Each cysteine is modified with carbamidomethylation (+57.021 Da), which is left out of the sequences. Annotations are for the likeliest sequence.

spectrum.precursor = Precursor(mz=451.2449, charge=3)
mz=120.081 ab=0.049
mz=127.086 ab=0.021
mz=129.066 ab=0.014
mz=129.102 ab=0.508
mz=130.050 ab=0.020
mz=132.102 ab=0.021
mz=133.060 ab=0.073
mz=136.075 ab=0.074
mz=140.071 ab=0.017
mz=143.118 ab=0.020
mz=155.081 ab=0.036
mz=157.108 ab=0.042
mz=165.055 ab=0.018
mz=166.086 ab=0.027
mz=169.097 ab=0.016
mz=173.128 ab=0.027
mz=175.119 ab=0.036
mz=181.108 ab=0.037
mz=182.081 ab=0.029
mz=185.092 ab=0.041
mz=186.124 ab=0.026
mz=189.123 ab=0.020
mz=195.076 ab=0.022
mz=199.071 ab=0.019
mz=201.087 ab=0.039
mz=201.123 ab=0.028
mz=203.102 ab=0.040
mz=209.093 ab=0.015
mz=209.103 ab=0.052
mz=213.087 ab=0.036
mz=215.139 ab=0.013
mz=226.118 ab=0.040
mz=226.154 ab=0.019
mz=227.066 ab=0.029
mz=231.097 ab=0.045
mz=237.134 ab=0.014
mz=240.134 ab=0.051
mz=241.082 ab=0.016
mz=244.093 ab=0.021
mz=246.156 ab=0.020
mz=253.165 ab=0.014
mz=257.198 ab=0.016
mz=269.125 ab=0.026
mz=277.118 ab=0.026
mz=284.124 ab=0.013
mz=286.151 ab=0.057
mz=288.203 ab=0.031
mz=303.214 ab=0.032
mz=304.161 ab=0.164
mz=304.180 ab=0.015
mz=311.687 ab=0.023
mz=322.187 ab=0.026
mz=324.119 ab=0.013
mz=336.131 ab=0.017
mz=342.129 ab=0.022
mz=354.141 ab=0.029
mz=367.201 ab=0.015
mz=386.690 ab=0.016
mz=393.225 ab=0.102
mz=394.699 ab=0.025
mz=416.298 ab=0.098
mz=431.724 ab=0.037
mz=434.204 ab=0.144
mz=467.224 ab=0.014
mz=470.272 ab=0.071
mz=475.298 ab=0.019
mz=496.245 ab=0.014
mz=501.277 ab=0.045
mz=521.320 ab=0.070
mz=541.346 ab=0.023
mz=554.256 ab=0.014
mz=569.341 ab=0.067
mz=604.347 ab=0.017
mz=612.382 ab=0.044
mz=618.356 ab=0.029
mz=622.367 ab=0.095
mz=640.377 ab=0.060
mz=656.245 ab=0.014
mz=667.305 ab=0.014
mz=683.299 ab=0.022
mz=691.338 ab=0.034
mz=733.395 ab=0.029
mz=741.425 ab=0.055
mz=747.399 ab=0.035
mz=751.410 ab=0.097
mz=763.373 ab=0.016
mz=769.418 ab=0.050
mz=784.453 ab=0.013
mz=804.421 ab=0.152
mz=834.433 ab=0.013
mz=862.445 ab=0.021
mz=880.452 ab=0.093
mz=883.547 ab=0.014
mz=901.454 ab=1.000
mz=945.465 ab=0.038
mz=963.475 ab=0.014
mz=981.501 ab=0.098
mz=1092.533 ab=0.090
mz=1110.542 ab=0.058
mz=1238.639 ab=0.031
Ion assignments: {"y1": 166.086, "y2": 322.187, "y3": 393.225, "y4": 521.320, "y5": 622.367, "y5(2+)": 311.687, "y6": 751.410, "y7": 880.452, "y8": 981.501, "y9": 1110.542, "y10": 1238.639, "y6-18": 733.395, "y6-18(2+)": 367.201, "y7-18": 862.445, "y7-18(2+)": 431.724, "y9-18": 1092.533, "F immonium": 120.081}
Interpretation: LKETEETKARF, confident
Theoretical neutral mass: 1350.7143 Da; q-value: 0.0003; Residues whose order the peaks leave open: none

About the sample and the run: Source species: Caenorhabditis elegans. Recorded for this sample: strain: syp-4::ha(ie29); gfp::cosa-1(meIs8); genotype: HA-tagged SYP-4, GFP-tagged COSA-1; material: meiotic nuclei from germline; time: young adult (48 hours after L1); medium: peptone-enriched nematode growth medium with E. coli OP50; treatment: bait: anti-HA antibody (SYP-4::HA); extract: anti-HA immunoprecipitation, in-gel digestion. For digestion, chymotrypsin was used.